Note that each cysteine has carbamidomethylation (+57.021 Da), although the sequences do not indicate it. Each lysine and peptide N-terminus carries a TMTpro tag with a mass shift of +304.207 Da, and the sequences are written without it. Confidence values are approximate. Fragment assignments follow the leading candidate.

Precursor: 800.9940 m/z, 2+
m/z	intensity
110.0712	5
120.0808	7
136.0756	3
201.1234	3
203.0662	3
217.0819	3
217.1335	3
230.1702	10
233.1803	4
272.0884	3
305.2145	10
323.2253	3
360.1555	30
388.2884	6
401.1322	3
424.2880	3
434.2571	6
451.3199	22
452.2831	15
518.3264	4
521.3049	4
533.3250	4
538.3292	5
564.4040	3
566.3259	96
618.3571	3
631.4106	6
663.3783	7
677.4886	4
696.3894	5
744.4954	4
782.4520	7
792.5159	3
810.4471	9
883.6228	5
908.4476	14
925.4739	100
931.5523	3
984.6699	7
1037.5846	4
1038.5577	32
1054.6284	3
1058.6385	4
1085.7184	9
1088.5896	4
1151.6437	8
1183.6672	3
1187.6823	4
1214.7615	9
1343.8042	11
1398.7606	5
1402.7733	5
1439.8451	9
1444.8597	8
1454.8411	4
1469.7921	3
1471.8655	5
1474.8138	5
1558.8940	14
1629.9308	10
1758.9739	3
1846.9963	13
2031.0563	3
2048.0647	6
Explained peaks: y1 +K = 451.32, y2 +L = 564.40, y3 +L = 677.49, y4 +D = 792.52, b1 +E = 434.26, b2 +V = 533.33, b3 +Y = 696.39, b6 +LDL = 1037.58, Imm-Y = 136.08, cleaved tag = 305.21
Possible sequences:
  EVYLDLLK, probable
PTMs: only the fixed ones; Error: +0.1 ppm; Share of listed intensity explained: 10%; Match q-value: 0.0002; Observed mass: 1599.973 Da; Order not fixed by the main ion series: none

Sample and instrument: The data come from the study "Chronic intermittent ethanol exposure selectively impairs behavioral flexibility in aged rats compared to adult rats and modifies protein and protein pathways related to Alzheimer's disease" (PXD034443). The sample was taken from Rattus norvegicus. Sample conditions: material: hippocampus; time: young adult (8 weeks old at start); tmt mix: ethanol gavage and water gavage rats; fraction: 7. Proteins were digested with trypsin. The instrument in this experiment was Q Exactive HF.